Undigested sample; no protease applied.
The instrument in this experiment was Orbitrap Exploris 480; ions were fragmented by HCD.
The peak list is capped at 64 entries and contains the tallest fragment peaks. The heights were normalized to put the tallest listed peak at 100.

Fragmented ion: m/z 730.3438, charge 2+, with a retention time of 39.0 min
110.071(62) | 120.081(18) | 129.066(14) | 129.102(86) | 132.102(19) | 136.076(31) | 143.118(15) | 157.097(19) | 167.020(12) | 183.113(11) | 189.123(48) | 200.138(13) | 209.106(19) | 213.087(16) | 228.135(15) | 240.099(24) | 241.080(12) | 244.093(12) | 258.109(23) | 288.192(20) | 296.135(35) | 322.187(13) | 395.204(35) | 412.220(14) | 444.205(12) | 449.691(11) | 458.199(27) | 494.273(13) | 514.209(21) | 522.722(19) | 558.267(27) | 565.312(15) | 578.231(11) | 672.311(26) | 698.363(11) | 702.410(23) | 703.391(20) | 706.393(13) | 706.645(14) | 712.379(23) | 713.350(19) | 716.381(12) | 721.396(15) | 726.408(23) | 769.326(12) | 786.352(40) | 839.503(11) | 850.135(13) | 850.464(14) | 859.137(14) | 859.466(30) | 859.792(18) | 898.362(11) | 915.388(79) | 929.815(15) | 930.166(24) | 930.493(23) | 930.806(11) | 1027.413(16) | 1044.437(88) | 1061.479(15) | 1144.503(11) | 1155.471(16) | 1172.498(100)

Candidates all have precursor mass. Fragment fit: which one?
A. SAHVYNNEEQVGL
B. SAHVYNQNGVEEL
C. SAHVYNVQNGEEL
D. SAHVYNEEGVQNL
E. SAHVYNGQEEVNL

The answer is A, SAHVYNNEEQVGL.

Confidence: 0.99
Fragment matches: {"132.102": "y1", "189.123": "y2", "288.192": "y3", "296.135": "b3", "395.204": "b4", "558.267": "b5", "672.311": "b6", "786.352": "b7", "915.388": "b8", "458.199": "b8 2+", "1044.437": "b9", "522.722": "b9 2+", "1172.498": "b10", "769.326": "b7-NH3", "898.362": "b8-NH3", "449.691": "b8-NH3 2+", "1027.413": "b9-NH3", "514.209": "b9-NH3 2+", "1155.471": "b10-NH3", "1144.503": "a10", "129.102": "int VG-CO", "157.097": "int VG", "200.138": "int QV-CO", "228.135": "int QV", "240.099": "int EQ-H2O", "244.093": "int NE", "258.109": "int EQ", "110.071": "immonium H", "136.076": "immonium Y"}